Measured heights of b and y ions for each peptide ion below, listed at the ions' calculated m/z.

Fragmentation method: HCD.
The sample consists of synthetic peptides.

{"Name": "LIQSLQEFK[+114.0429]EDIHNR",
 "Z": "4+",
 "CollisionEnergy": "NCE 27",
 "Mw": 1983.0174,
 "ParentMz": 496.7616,
 "peaks": [[175.119, 120, "y1"], [213.614, 240, "y3^2+"], [227.175, 519, "b2"], [270.156, 430, "y4^2+"], [289.162, 270, "y2"], [327.670, 80, "y5^2+"], [355.234, 110, "b3"], [391.532, 120, "y8^3+"], [392.191, 120, "y6^2+"], [426.221, 519, "y3"], [442.266, 150, "b4"], [477.232, 150, "y10^3+"], [513.260, 549, "y7^2+"], [514.927, 100, "y11^3+"], [539.305, 190, "y4"], [543.938, 120, "y12^3+"], [586.624, 200, "y13^3+"], [586.794, 829, "y8^2+"], [624.318, 120, "y14^3+"], [651.315, 999, "y9^2+"], [654.332, 290, "y5"], [715.345, 599, "y10^2+"], [771.887, 400, "y11^2+"], [783.374, 380, "y6"], [815.403, 679, "y12^2+"], [879.432, 90, "y13^2+"], [1025.512, 60, "y7"], [1172.581, 50, "y8"]]}

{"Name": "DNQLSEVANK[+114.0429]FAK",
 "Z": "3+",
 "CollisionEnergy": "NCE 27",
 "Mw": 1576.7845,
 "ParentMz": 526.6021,
 "peaks": [[147.113, 340, "y1"], [183.113, 30, "y3^2+"], [218.150, 220, "y2"], [230.077, 430, "b2"], [304.182, 30, "y4^2+"], [358.136, 380, "b3"], [361.203, 150, "y5^2+"], [365.218, 340, "y3"], [396.722, 280, "y6^2+"], [446.256, 300, "y7^2+"], [471.220, 210, "b4"], [510.777, 150, "y8^2+"], [554.293, 959, "y9^2+"], [558.252, 50, "b5"], [607.356, 260, "y4"], [610.835, 619, "y10^2+"], [674.865, 290, "y11^2+"], [687.294, 100, "b6"], [721.399, 729, "y5"], [786.363, 60, "b7"], [792.436, 999, "y6"], [857.400, 20, "b8"], [891.505, 370, "y7"], [1020.547, 100, "y8"], [1107.579, 160, "y9"], [1220.663, 20, "y10"]]}

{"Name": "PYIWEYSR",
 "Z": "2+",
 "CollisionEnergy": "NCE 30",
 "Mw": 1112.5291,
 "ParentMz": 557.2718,
 "peaks": [[175.119, 50, "y1"], [261.123, 809, "b2"], [262.151, 20, "y2"], [374.207, 170, "b3"], [425.214, 120, "y3"], [554.257, 230, "y4"], [560.287, 20, "b4"], [740.336, 999, "y5"], [853.420, 979, "y6"], [1016.484, 440, "y7"]]}

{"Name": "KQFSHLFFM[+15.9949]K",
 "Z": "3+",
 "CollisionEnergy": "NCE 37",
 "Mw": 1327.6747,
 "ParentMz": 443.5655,
 "peaks": [[147.113, 792, "y1"], [257.161, 103, "b2"], [294.148, 999, "y2"], [314.664, 448, "b5^2+"], [371.206, 276, "b6^2+"], [404.229, 69, "b3"], [419.718, 138, "y6^2+"], [441.217, 551, "y3"], [444.740, 138, "b7^2+"], [463.234, 69, "y7^2+"], [491.261, 276, "b4"], [588.285, 413, "y4"], [628.320, 827, "b5"], [701.369, 138, "y5"], [741.404, 138, "b6"]]}

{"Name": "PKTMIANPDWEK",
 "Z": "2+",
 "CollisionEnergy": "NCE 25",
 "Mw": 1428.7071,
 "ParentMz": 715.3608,
 "peaks": [[147.113, 100, "y1"], [226.155, 689, "b2"], [276.155, 70, "y2"], [327.203, 150, "b3"], [458.243, 80, "b4"], [462.235, 200, "y3"], [571.327, 240, "b5"], [642.308, 50, "b11^2+"], [642.364, 160, "b6"], [666.834, 300, "y11^2+"], [674.314, 270, "y5"], [756.407, 170, "b7"], [788.357, 240, "y6"], [853.460, 10, "b8"], [859.394, 500, "y7"], [968.487, 150, "b9"], [972.479, 270, "y8"], [1103.519, 290, "y9"], [1154.566, 70, "b10"], [1204.567, 999, "y10"], [1283.609, 80, "b11"], [1332.662, 30, "y11"]]}

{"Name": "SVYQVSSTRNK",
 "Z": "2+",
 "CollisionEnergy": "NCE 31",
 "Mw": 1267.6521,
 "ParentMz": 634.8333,
 "peaks": [[147.113, 40, "y1"], [187.108, 230, "b2"], [261.156, 40, "y2"], [350.171, 140, "b3"], [396.222, 40, "y7^2+"], [417.257, 20, "y3"], [460.251, 80, "y8^2+"], [478.230, 150, "b4"], [518.305, 60, "y4"], [541.783, 629, "y9^2+"], [577.298, 50, "b5"], [591.317, 40, "y10^2+"], [605.337, 270, "y5"], [692.369, 999, "y6"], [791.437, 779, "y7"], [919.496, 380, "y8"], [1008.511, 40, "b9"], [1082.559, 360, "y9"], [1122.554, 10, "b10"]]}

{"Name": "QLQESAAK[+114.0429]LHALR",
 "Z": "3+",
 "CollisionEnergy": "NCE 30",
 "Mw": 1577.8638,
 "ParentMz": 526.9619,
 "peaks": [[175.119, 230, "y1"], [242.150, 270, "b2"], [248.653, 140, "y4^2+"], [288.203, 150, "y2"], [305.195, 70, "y5^2+"], [359.240, 500, "y3"], [370.208, 80, "b3"], [426.264, 240, "y6^2+"], [461.783, 500, "y7^2+"], [496.299, 769, "y4"], [497.301, 729, "y8^2+"], [540.817, 999, "y9^2+"], [605.339, 849, "y10^2+"], [609.383, 559, "y5"], [669.368, 450, "y11^2+"], [725.910, 130, "y12^2+"], [851.521, 170, "y6"], [922.558, 150, "y7"], [1080.627, 120, "y9"]]}

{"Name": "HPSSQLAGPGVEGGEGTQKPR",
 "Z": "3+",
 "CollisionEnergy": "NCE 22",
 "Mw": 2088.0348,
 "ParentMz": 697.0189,
 "peaks": [[235.119, 440, "b2"], [272.172, 40, "y2"], [343.701, 30, "y6^2+"], [465.244, 30, "y9^2+"], [516.267, 40, "b11^2+"], [529.765, 40, "y10^2+"], [650.326, 30, "b6"], [656.336, 130, "y13^2+"], [684.847, 90, "y14^2+"], [686.394, 30, "y6"], [720.365, 80, "y15^2+"], [721.363, 80, "b7"], [778.384, 80, "b8"], [884.453, 80, "y18^2+"], [927.969, 999, "y19^2+"], [929.480, 80, "y9"], [976.495, 280, "y20^2+"], [1031.527, 40, "b11"], [1058.522, 50, "y10"]]}

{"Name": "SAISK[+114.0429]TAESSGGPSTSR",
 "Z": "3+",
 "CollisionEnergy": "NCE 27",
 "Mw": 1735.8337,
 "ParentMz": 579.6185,
 "peaks": [[159.076, 390, "b2"], [175.119, 40, "y1"], [262.151, 70, "y2"], [272.160, 190, "b3"], [274.145, 460, "y5^2+"], [302.656, 140, "y6^2+"], [331.167, 80, "y7^2+"], [359.193, 80, "b4"], [363.199, 70, "y3"], [374.683, 110, "y8^2+"], [418.199, 110, "y9^2+"], [450.231, 140, "y4"], [451.733, 20, "b8^2+"], [482.720, 20, "y10^2+"], [495.249, 20, "b9^2+"], [547.283, 669, "y5"], [568.763, 50, "y12^2+"], [601.330, 50, "b5"], [604.305, 410, "y6"], [661.326, 909, "y7"], [689.831, 270, "y13^2+"], [702.378, 60, "b6"], [733.348, 999, "y14^2+"], [748.358, 460, "y8"], [773.415, 100, "b7"], [789.890, 500, "y15^2+"], [825.408, 20, "y16^2+"], [835.390, 559, "y9"], [902.458, 130, "b8"], [964.433, 190, "y10"], [989.490, 60, "b9"], [1035.470, 160, "y11"], [1076.522, 30, "b10"], [1133.543, 20, "b11"], [1136.518, 220, "y12"], [1190.565, 40, "b12"]]}

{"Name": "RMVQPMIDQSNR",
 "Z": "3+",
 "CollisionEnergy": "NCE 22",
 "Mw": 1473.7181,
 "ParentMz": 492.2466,
 "peaks": [[175.119, 30, "y1"], [252.630, 20, "y4^2+"], [258.142, 220, "b4^2+"], [288.149, 20, "b2"], [289.162, 30, "y2"], [306.668, 739, "b5^2+"], [310.143, 50, "y5^2+"], [366.685, 90, "y6^2+"], [372.188, 210, "b6^2+"], [376.194, 150, "y3"], [387.217, 90, "b3"], [428.730, 70, "b7^2+"], [480.732, 380, "y8^2+"], [504.252, 220, "y4"], [515.276, 999, "b4"], [593.789, 20, "b10^2+"], [619.279, 899, "y5"], [732.363, 789, "y6"], [743.369, 490, "b6"], [856.453, 70, "b7"], [863.404, 60, "y7"], [960.457, 100, "y8"], [971.480, 20, "b8"]]}

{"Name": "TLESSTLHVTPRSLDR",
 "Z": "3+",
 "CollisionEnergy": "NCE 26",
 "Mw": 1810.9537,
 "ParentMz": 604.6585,
 "peaks": [[175.119, 40, "y1"], [215.139, 190, "b2"], [344.182, 50, "b3"], [422.735, 30, "y7^2+"], [472.270, 20, "y8^2+"], [490.262, 30, "y4"], [540.799, 60, "y9^2+"], [597.341, 50, "y10^2+"], [647.865, 60, "y11^2+"], [691.381, 100, "y12^2+"], [734.897, 400, "y13^2+"], [799.418, 999, "y14^2+"], [819.428, 30, "b15^2+"], [855.960, 20, "y15^2+"]]}

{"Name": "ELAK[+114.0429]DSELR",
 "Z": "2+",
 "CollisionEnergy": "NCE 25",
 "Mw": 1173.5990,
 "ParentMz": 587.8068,
 "peaks": [[175.119, 170, "y1"], [243.134, 230, "b2"], [288.203, 280, "y2"], [314.171, 110, "b3"], [417.246, 80, "y3"], [431.225, 370, "y6^2+"], [466.743, 949, "y7^2+"], [504.278, 320, "y4"], [523.285, 180, "y8^2+"], [556.309, 100, "b4"], [619.305, 999, "y5"], [671.336, 30, "b5"], [861.442, 400, "y6"], [887.411, 50, "b7"], [932.480, 649, "y7"], [1000.495, 30, "b8"]]}

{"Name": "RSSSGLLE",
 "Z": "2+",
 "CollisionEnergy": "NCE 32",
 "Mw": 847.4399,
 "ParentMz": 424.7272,
 "peaks": [[148.060, 529, "y1"], [261.145, 200, "y2"], [475.226, 390, "b5"], [588.310, 999, "b6"], [701.394, 260, "b7"]]}